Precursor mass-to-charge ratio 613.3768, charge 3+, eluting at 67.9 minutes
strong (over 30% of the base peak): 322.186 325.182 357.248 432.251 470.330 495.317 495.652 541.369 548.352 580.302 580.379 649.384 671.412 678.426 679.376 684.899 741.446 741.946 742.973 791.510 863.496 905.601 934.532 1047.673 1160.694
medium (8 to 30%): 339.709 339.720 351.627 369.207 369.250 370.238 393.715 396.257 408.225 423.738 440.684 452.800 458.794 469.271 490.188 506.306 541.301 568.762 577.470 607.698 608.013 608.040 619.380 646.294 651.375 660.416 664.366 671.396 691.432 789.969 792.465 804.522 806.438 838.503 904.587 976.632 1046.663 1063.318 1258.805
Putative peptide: KPEPQVLAALLHALPLK
Confidence in the match: 99%
Modifications: none
Matched intensity: 60%
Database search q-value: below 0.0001
Protein's organism: Homo sapiens
Neutral mass: 1837.109 Da
Order not fixed by the main ion series: K1-E3, P4-Q5, L16-K17
Assignments:
322.186	int LHA
339.720	y6++
357.248	y3
369.250	int LAAL
396.257	y7++
423.738	b8-NH3++
432.251	b8++
452.800	y8++
470.330	y4
495.317	y14+++
495.652	y14+++ 13C
541.369	y5
580.302	b5
580.379	y11++
607.698	precursor-NH3+++
649.384	b12++
651.375	a6
664.366	int PEPQVL
678.426	y6
679.376	b6
684.899	b13++
741.446	b14++
789.969	b15++
791.510	y7
792.465	b7
863.496	b8
904.587	y8
934.532	b9
1046.663	y10
1160.694	b11
1258.805	y12

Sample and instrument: Sample organism: Homo sapiens. Recorded for this sample: strain: FreeStyle 293-F; material: cells; treatment: vehicle (DMSO); time: 10 min. Protease used: trypsin.